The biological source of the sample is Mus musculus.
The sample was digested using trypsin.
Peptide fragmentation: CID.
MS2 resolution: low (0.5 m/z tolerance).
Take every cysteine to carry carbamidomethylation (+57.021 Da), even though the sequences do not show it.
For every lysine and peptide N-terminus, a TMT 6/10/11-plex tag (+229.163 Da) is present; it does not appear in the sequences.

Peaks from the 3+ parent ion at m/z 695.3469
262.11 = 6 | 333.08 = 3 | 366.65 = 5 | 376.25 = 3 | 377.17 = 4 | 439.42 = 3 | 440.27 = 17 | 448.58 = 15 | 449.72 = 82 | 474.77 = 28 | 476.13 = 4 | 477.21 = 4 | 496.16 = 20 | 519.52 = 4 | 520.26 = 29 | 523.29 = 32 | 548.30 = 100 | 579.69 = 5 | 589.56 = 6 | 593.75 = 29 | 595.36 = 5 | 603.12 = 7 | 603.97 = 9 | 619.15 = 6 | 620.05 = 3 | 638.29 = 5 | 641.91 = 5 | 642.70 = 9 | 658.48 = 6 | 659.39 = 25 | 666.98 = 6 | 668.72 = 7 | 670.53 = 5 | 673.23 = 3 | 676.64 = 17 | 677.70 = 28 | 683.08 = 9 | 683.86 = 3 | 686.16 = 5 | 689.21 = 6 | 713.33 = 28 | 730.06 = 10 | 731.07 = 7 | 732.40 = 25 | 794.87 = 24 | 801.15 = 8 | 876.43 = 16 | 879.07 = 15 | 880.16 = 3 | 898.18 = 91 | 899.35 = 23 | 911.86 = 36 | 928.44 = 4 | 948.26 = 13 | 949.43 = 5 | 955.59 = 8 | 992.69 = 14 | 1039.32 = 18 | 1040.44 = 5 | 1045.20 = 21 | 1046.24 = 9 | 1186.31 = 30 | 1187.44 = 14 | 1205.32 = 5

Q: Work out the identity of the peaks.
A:
- y2 +SR, 262.11
- y3 +A, 333.08
- y4 +Y, 496.16
- y6 +AY, 730.06
- y7 +A, 801.15
- y8 +P, 898.18
- y8^2, 449.72
- y9 +F, 1045.20
- y9^2, 523.29
- y10 +C, 1205.32
- y10^2, 603.12
- y11^2 +F, 676.64
- b3 +NLF, 603.97
- b5 +QF, 879.07
- b6 +C, 1039.32
- b6^2, 520.26
- b7 +F, 1186.31
- b7^2, 593.75
- b8^2 +P, 642.70
- b9^2 +A, 677.70
- b10^2 +A, 713.33
- b11^2 +Y, 794.87
- b12^2 +Y, 876.43
- b13^2 +A, 911.86
- b14^2 +S, 955.59
- b4 or y12-NH3^2, 732.40
- b5 iso1, 880.16
- y8 iso1, 899.35
- b6 iso1, 1040.44
- y9 iso1, 1046.24
- b7 iso1, 1187.44

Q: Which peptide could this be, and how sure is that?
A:
  NLFQFCFPAAYYASR, 0.99

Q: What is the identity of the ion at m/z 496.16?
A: That peak, m/z 496.16, is y4: the last 4 residues (YASR), charge 1+.

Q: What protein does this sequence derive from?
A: Glucose-6-phosphatase 3 (G6pc3, Q6NSQ9), residues 37 to 51.

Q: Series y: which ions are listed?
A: y2, y3, y4, y6, y7, y8, y9, y10 and y11.

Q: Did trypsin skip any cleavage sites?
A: Zero.